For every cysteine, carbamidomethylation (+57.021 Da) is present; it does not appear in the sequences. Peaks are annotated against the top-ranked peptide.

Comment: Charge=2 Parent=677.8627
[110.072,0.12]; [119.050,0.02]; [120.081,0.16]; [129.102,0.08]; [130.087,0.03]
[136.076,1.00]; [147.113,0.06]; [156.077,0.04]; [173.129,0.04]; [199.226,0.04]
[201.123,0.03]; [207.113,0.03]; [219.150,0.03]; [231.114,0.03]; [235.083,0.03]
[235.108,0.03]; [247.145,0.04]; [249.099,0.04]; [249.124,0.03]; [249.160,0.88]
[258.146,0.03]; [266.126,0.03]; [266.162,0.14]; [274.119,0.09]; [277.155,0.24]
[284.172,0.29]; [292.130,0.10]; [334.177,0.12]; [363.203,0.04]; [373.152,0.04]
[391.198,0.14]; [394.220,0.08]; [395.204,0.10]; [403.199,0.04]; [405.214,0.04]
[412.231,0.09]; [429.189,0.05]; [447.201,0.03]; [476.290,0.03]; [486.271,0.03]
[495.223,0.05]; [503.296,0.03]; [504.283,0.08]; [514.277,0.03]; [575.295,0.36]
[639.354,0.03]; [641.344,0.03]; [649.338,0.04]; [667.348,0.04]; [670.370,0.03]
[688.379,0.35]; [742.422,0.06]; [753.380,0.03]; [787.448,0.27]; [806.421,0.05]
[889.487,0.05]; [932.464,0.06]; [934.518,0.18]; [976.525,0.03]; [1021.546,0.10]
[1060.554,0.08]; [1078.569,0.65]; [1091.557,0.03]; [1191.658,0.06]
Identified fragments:
110.072: immonium H
120.081: immonium F
129.102: y1-H2O
130.087: y1-NH3
136.076: immonium Y
147.113: y1
207.113: int(SF-CO)
219.150: int(FV-CO)
235.108: int(SF)
247.145: int(FV)
249.160: a2
258.146: int(LGS)
266.126: int(QH)
266.162: y2-H2O
277.155: b2
284.172: y2
292.130: int(YQ)
334.177: b3
391.198: int(GSFV)
394.220: y3-H2O
395.204: y3-NH3
403.199: b4-H2O
405.214: int(IYQ)
412.231: y3
429.189: int(YQH)
504.283: int(VIYQ)
575.295: y4
639.354: a6
649.338: b6-H2O
667.348: b6
688.379: y5
787.448: y6
934.518: y7
1021.546: y8
1060.554: y9-H2O
1078.569: y9
1191.658: y10
Leading candidate: YLGSFVIYQHK
How sure: 99%
Other contenders: nothing close
Mods: none
Bonds covered: 10 of 10
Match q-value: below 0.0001
Observed mass: 1353.711 Da
Order not shown by the fragments: none

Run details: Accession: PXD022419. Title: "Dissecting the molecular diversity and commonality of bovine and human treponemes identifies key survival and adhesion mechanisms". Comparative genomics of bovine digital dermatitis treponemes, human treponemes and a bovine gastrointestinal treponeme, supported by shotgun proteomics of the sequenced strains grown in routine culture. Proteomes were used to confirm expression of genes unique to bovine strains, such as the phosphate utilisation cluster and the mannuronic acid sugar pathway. Sample details: organism: Treponema phagedenis; material: cell pellet. Enzyme used for proteolysis: trypsin. Source instrument: Q Exactive.